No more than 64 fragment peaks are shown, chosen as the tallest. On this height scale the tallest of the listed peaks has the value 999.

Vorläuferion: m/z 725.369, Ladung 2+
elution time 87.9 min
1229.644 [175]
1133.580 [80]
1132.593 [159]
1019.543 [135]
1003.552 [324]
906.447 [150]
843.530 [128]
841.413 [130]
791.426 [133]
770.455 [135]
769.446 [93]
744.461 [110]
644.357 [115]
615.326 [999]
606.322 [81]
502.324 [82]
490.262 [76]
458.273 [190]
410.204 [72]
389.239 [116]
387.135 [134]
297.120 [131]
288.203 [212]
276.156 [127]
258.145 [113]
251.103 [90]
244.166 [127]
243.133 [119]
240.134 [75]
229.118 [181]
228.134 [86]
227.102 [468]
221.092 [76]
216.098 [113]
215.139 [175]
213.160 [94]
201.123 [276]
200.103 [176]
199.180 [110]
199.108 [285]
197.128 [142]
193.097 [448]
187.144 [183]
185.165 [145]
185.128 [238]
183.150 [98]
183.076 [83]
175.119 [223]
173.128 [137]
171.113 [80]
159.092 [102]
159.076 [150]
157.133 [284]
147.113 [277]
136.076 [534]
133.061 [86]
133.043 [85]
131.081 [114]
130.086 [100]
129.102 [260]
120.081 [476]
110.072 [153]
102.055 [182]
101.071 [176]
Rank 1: GYPEC[Carbamidomethyl]VELLLEK (0.99)
Modifications: carbamidomethylation on C5; Formula: C65H104N14O21S; Intensity explained: 37%; Protein's organism: Giardia intestinalis; Stretches of unproven order: G1-Y2, C5-L8
Explained peaks:
102.055 Imm-E
129.102 y1-H2O
130.086 y1-NH3
133.043 Imm-C(cam)
136.076 Imm-Y
147.113 y1
193.097 a2
221.092 b2
258.145 y2-H2O
276.156 y2
387.135 int PEC[Carbamidomethyl]
389.239 y3
502.324 y4
606.322 y10-H2O²⁺
615.326 y10²⁺
1003.552 y8
1132.593 y9
1229.644 y10

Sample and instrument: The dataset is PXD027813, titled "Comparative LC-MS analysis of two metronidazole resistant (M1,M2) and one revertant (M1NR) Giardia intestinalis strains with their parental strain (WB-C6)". The sample material stems from Giardia lamblia ATCC 50803. Recorded for this sample: material: trophozoite cells; medium: TYI-S-33; strain: WB-C6; genotype: parental, metronidazole sensitive. Proteolysis was carried out with trypsin. The measurements used Q Exactive Plus as the mass spectrometer and HCD for fragmentation.